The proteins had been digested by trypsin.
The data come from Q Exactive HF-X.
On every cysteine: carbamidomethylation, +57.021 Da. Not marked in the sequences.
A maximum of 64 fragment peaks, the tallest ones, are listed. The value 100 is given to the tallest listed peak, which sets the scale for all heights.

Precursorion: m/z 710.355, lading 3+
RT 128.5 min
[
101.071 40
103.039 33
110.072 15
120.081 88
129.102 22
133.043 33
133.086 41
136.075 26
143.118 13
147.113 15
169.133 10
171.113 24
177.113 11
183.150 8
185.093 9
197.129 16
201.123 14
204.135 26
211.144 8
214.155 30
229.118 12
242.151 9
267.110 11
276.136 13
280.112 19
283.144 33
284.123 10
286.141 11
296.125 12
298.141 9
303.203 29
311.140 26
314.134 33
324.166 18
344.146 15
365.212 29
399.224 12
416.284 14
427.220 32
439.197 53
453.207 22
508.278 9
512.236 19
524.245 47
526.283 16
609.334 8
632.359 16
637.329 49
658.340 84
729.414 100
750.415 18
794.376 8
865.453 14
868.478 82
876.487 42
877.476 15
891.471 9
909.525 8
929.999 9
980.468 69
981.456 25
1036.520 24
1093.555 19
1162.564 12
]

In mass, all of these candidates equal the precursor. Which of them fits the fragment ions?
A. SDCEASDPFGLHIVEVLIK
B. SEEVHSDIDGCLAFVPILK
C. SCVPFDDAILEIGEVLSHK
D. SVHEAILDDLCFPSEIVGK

D (SVHEAILDDLCFPSEIVGK). Matched b and y ions per candidate: 1 for A, 1 for B, 1 for C and 17 for D.

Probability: 99%
Peaks accounted for: y1+ = 147.11 | y2+ = 204.14 | y3+ = 303.20 | y4+ = 416.28 | y6+ = 632.36 | y7+ = 729.41 | y7++ = 365.21 | y8+ = 876.49 | y9+ = 1036.52 | b3+ = 324.17 | b4+ = 453.21 | b5+ = 524.25 | b6+ = 637.33 | b7+ = 750.42 | b8+ = 865.45 | b9+ = 980.47 | b10+ = 1093.56 | y1-H2O+ = 129.10 | a6+ = 609.33 | internal PS = 185.09 | internal LD-CO = 201.12 | internal LD = 229.12 | internal HE = 267.11 | internal PSE-H2O = 296.13 | internal PSE = 314.13 | internal LDD = 344.15 | internal EIVG = 399.22 | internal PSEI = 427.22 | H immonium = 110.07 | F immonium = 120.08 | C(cam) immonium = 133.04